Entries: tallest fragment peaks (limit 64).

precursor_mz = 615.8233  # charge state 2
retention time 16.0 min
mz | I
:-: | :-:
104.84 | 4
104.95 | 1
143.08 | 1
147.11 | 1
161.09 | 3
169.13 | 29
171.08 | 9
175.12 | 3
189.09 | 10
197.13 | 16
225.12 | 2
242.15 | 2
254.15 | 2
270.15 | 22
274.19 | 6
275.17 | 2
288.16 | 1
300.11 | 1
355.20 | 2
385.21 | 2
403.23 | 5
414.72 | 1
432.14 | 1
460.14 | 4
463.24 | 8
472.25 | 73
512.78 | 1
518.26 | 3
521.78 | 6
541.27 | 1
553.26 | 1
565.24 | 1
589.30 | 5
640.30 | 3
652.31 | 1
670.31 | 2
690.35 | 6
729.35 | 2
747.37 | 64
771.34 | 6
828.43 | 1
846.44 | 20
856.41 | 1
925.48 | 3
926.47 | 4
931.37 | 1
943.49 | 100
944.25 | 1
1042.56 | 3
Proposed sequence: STVPVGTADEVR (99%)
PTMs: none
Molecular formula: C51H87N15O20
Calculated mass: 1229.6252 Da
Share of listed intensity explained: 91%
Cleavages seen: 10 of 11
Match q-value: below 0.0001
Order not shown by the fragments: S1-T2
Ion assignments: y1 at 175.12; y2 at 274.19; y3 at 403.23; y4 at 518.26; y5 at 589.30; y6 at 690.35; y7 at 747.37; y8 at 846.44; y9 at 943.49; y9(2+) at 472.25; y10 at 1042.56; y10(2+) at 521.78; b2 at 189.09; b3 at 288.16; b4 at 385.21; y7-18 at 729.35; y8-18(2+) at 414.72; y9-18 at 925.48; y9-17 at 926.47; y9-18(2+) at 463.24; y10-18(2+) at 512.78; b2-18 at 171.08; b3-18 at 270.15; a2 at 161.09; VP-28 internal at 169.13; VP internal at 197.13; PVG internal at 254.15; PVGT internal at 355.20

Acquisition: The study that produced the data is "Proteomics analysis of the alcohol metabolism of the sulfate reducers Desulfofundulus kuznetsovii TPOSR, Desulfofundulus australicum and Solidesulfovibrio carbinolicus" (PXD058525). Sample details: material: cells; genotype: wild type; treatment: electron donor: methanol; dose: 20 mM; medium: sulfate basal medium with cobalt and vitamin B12; time: mid-exponential phase. The enzyme used for digestion was trypsin. Spectra were acquired by HCD fragmentation; the instrument was Orbitrap Exploris 480.